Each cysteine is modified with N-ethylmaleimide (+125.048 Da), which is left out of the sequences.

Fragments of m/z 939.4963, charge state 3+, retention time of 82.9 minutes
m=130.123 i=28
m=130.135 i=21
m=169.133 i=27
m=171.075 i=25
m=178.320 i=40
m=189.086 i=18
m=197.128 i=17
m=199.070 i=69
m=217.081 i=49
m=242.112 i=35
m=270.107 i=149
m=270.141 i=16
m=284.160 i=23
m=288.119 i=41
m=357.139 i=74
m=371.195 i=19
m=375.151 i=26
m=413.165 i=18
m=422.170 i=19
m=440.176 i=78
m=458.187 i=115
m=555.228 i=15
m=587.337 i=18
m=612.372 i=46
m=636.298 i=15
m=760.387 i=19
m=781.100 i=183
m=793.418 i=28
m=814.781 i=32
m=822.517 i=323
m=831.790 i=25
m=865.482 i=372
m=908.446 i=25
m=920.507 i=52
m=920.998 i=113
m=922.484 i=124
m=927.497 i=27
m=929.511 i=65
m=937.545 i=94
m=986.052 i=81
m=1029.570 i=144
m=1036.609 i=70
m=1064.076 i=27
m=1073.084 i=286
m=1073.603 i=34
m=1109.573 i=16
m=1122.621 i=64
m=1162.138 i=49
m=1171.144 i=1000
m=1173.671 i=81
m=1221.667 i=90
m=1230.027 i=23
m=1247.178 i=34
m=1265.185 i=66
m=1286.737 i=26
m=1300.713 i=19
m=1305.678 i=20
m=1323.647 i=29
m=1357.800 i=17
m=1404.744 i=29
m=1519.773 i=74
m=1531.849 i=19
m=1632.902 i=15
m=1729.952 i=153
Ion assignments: [(822.517, "y7"), (937.545, "y8 +D"), (1036.609, "y9 +V"), (1173.671, "y10 +H"), (587.337, "y10²⁺"), (1357.800, "y12 +AL"), (1531.849, "y14 +SS"), (1632.902, "y15 +T"), (1729.952, "y16 +P"), (865.482, "y16²⁺"), (929.511, "y17²⁺ +Q"), (986.052, "y18²⁺ +L"), (1029.570, "y19²⁺ +S"), (1073.084, "y20²⁺ +S"), (1122.621, "y21²⁺ +V"), (1171.144, "y22²⁺ +P"), (1221.667, "y23²⁺ +T"), (1265.185, "y24²⁺ +S"), (1300.713, "y25²⁺ +A"), (217.081, "b2 +DT"), (288.119, "b3 +A"), (375.151, "b4 +S"), (920.998, "y17-NH3²⁺"), (1064.076, "y20-H2O²⁺"), (1162.138, "y22-H2O²⁺"), (199.070, "b2-H2O"), (270.107, "b3-H2O"), (357.139, "b4-H2O"), (458.187, "b5-H2O"), (189.086, "a2"), (169.133, "internal-PV-CO"), (197.128, "internal-PV"), (284.160, "internal-PVS")]
Best candidate: DTASTPVSSLQPTSSALHVDPLPLNIR (99%)
Mods: none; Mass error: -1.6 ppm; Share of listed intensity explained: 76%; Bond coverage: 17 of 26; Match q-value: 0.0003; Protein match: [RNA-polymerase]-subunit kinase (FGENESH: predicted gene_2.54, A0A0K3C5P9); Location: 525-551; Taxon: Rhodotorula toruloides; Order taken from the database: D1-T2, A16-L17, P21-R27

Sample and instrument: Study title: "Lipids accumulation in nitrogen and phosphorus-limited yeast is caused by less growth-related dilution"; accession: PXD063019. Species listed for the study: Yarrowia lipolytica and Rhodotorula toruloides. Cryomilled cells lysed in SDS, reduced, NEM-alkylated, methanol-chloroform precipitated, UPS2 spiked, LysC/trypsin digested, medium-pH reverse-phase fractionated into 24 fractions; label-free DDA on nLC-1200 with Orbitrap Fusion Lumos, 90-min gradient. Conditions of this sample: strain: IFO0880; material: cells; method: label-free data-dependent acquisition, Orbitrap Fusion Lumos. Enzymatic digestion was performed using trypsin. Method used for fragmentation: HCD.